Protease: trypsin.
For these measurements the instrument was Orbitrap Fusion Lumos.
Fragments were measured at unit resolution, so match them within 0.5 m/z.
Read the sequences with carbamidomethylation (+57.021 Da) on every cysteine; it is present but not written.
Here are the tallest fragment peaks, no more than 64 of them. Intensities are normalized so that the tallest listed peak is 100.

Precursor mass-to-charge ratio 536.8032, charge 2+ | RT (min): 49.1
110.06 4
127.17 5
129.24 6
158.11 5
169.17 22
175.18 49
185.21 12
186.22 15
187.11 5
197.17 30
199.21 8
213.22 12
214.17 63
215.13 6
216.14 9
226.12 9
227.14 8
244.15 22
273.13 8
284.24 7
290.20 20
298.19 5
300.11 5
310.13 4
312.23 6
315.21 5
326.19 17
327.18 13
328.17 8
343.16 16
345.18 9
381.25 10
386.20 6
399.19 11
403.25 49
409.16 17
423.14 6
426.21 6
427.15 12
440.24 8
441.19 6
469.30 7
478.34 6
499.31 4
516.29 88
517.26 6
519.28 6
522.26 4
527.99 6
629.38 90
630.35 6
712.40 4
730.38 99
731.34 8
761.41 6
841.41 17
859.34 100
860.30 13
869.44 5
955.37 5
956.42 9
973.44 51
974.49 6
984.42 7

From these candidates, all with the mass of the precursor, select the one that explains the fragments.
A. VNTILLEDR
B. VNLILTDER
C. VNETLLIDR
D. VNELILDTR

Candidate C. Count the b and y ions that match: 6 for A, 6 for B, 11 for C and 6 for D.

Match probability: 0.99
Labelled peaks: {"158.11": "y1-NH3", "175.18": "y1", "186.22": "a2", "197.17": "b2-NH3", "214.17": "b2", "273.13": "y2-NH3", "290.20": "y2", "326.19": "b3-NH3", "343.16": "b3", "386.20": "y3-NH3", "403.25": "y3", "426.21": "b4-H2O", "427.15": "b4-NH3", "499.31": "y4-NH3", "516.29": "y4", "517.26": "y4 isotope", "629.38": "y5", "630.35": "y5 isotope", "712.40": "y6-H2O", "730.38": "y6", "731.34": "y6 isotope", "841.41": "y7-H2O", "859.34": "y7", "860.30": "y7 isotope", "955.37": "y8-H2O", "956.42": "y8-NH3", "973.44": "y8", "974.49": "y8 isotope"}